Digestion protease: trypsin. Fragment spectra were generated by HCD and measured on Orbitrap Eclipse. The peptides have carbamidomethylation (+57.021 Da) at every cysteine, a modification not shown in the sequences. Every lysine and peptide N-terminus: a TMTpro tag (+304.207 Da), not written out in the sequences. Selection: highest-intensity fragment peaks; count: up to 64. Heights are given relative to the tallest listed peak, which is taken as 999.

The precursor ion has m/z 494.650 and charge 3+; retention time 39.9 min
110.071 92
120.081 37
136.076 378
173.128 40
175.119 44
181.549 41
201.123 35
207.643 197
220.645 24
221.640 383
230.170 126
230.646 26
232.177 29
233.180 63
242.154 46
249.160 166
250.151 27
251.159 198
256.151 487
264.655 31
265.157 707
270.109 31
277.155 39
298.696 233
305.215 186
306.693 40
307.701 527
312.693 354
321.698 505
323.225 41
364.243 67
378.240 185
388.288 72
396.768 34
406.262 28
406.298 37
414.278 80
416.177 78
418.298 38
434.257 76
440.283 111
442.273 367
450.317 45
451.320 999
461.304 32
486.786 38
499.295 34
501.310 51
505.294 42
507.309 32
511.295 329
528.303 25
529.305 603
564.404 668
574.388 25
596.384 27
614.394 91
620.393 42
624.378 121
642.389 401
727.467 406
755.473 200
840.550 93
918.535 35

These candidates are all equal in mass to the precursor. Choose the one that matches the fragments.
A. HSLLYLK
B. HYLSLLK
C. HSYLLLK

HSLLYLK, labeled A.

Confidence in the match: 99%
Ion assignments: {"immonium H": 110.071, "immonium Y": 136.076, "internal SL-CO": 173.128, "internal SL": 201.123, "b1++": 221.640, "internal LY-CO": 249.160, "b2-H2O++": 256.151, "b2++": 265.157, "internal LY": 277.155, "intact tag": 305.215, "b3-H2O++": 312.693, "b3++": 321.698, "b4++": 378.240, "a1": 414.278, "b1": 442.273, "y1": 451.320, "a2": 501.310, "b6-H2O++": 507.309, "b2-H2O": 511.295, "b2": 529.305, "y2": 564.404, "a3": 614.394, "b3-H2O": 624.378, "b3": 642.389, "y3": 727.467, "b4": 755.473, "y4": 840.550, "b5": 918.535}